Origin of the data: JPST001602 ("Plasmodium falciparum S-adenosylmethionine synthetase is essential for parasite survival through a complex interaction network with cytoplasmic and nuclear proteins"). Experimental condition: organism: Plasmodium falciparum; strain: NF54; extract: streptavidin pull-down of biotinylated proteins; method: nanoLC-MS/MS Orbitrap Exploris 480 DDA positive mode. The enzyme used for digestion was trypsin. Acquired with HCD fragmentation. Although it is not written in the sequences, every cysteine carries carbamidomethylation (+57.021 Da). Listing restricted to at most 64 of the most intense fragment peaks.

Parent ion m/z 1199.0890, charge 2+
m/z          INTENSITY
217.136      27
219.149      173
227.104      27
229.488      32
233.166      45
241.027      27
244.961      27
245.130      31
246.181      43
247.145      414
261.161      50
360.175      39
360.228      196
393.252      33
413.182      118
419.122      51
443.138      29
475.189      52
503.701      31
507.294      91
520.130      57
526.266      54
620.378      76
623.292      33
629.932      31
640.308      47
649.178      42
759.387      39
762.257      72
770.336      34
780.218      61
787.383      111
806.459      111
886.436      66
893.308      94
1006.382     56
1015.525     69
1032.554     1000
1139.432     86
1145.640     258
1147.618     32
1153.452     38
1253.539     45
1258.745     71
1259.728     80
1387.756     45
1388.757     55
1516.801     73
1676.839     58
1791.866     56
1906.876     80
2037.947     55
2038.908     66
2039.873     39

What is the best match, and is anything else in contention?
VFIMDDCEEIIPEWLNFVK - very high

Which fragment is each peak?
1032.554 (y8) | 247.145 (b2) | 1145.640 (y9) | 360.228 (b3) | 219.149 (a2) | 413.182 (internal-PEW) | 787.383 (internal-PEWLNF) | 806.459 (y6) | 507.294 (y4) | 1139.432 (b9) | 1906.876 (y15) | 620.378 (y5) | 1516.801 (y12) | 1015.525 (y8-17) | 1676.839 (y13) | 1791.866 (y14) | 2037.947 (y16) | 1388.757 (y11 iso1) | 526.266 (internal-IPEW) | 475.189 (internal-IMDD) | 419.122 (internal-CEE) | 261.161 (internal-FI) | 640.308 (internal-PEWLN) | 1387.756 (y11) | 233.166 (internal-FI-28) | 246.181 (y2) | 393.252 (y3) | 227.104 (internal-PE)

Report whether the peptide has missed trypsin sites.
Zero missed sites.